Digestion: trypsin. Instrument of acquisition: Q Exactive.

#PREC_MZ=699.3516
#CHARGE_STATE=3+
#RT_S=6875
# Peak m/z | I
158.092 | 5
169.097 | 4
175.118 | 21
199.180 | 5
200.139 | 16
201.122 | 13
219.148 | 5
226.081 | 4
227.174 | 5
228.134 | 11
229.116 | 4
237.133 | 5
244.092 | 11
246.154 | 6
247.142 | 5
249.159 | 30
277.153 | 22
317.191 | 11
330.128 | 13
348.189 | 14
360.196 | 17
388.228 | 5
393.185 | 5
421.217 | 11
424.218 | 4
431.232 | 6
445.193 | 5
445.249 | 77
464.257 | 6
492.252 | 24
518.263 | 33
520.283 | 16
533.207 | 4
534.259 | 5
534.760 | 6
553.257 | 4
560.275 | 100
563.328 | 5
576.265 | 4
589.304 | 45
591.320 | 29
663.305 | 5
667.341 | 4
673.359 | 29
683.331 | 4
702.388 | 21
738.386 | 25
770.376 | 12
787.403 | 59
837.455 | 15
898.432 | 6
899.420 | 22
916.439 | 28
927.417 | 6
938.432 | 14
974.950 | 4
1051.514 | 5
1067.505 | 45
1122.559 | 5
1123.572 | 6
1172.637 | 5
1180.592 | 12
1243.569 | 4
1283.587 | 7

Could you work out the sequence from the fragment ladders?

Since the precursor at m/z 699.3516 has charge 3+, its neutral mass is 2095.033 Da.

The y ions, taken from the C-terminus, build up from water plus a proton (19.018):
y1 175.118: +156.100 = R
y2 246.154: +71.036 = A
y3 317.191: +71.037 = A
y4 388.228: +71.037 = A
y5 445.249: +57.021 = G
y6 560.275: +115.026 = D
y7 673.359: +113.084 = L/I
y8 787.403: +114.044 = N
y9 916.439: +129.036 = E
Remainder from the last y ion to MH+: 1179.60 = an open gap

The b series goes from the N-terminus, and its starting value is a proton (1.007):
b2 169.097: +168.090 = a gap that fits A + P (order open)
b4 393.185: +224.088 = a gap that fits H + S (order open)
b5 492.252: +99.067 = V
b6 591.320: +99.068 = V
b7 738.386: +147.066 = F
b8 837.455: +99.069 = V
b10 1067.505: +230.050 = tentatively D + D
b11 1180.592: +113.087 = L/I

Together the steps give [168.090][224.088]VVFV[230.050]LENLDGAAAR, with each open stretch written as its mass. L = Leu or Ile.

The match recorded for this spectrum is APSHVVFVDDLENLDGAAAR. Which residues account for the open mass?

168.090: AP, 168.090 by calculation
224.088: SH, 224.091 by calculation
230.050: DD, 230.054 by calculation
Its calculated mass is 2095.033 Da, and the precursor gives 2095.033.

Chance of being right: 99%
Assignments: y6 560.275, y5 445.249, y8 787.403, b10 1067.505, b6 591.320, y7 673.359, y9 916.439, b7 738.386, b5 492.252, y9-17 899.420, y1 175.118, internal PSHVV 520.283, b8 837.455, internal VDD 330.128, internal DL-28 201.122, y8-17 770.376, b11 1180.592, internal EN 244.092, a3 228.134, y3 317.191, internal PSHV 421.217, y9-18 898.432, a5 464.257, b10^2 M+1 534.760, y2 246.154, b10^2 534.259, y1-17 158.092, y4 388.228, internal VF-28 219.148, b4 393.185, a6 563.328, internal HV 237.133, internal VF 247.142, b2 169.097, internal EN-18 226.081, internal DL 229.116